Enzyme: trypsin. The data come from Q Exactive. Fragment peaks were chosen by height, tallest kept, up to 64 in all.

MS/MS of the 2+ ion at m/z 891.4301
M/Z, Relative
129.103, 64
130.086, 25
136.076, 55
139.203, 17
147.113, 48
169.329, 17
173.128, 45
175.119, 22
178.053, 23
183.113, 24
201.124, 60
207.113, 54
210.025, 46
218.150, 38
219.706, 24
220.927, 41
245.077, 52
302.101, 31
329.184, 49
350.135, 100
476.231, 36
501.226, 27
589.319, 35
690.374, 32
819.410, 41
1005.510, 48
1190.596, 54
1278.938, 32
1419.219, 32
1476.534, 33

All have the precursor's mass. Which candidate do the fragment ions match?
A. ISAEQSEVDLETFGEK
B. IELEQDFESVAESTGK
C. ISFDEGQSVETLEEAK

Candidate C: ISFDEGQSVETLEEAK.

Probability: 0.99
Marked peaks: 129.103 y1-H2O, 130.086 y1-NH3, 147.113 y1, 173.128 a2, 183.113 b2-H2O, 201.124 b2, 218.150 y2, 245.077 DE internal, 302.101 DEG internal, 329.184 y3-H2O, 350.135 SFD internal, 476.231 y4, 589.319 y5, 690.374 y6, 819.410 y7, 1005.510 y9, 1190.596 y11